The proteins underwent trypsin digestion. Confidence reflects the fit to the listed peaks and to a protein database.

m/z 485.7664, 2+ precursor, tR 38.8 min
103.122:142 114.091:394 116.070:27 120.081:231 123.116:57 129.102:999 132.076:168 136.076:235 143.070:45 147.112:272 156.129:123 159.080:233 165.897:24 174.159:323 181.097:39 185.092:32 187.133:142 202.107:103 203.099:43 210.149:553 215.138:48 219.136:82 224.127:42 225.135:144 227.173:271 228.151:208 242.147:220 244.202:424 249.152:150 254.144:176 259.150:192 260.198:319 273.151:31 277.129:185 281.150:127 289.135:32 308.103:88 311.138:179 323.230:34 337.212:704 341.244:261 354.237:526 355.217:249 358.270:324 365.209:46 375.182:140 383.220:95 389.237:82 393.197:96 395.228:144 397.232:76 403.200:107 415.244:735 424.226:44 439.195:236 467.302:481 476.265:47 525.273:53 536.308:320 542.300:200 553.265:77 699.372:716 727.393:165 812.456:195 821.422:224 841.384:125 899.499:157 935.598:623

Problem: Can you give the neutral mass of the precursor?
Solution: 969.518 Da, i.e. (m/z − 1.00728) × 2.

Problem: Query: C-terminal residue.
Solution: K, lysine.

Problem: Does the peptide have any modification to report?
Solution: No.

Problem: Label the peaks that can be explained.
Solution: 147.11 y1 +K; 260.20 y2 +L; 389.24 y3 +E; 536.31 y4 +F; 699.37 y5 +Y; 812.46 y6 +I; 129.10 y1-H2O; 120.08 imm(F); 136.08 imm(Y)

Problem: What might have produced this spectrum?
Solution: GTIYFELK (almost certain)

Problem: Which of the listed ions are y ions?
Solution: y1, y2, y3, y4, y5 and y6.

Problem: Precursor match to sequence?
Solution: The m/z should be 485.7658 in theory, so the error is +1.1 ppm.

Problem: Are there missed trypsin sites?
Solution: No missed sites.

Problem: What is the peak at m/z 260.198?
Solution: mz=260.198; ion=y2; description=the last 2 residues (LK), charge 1+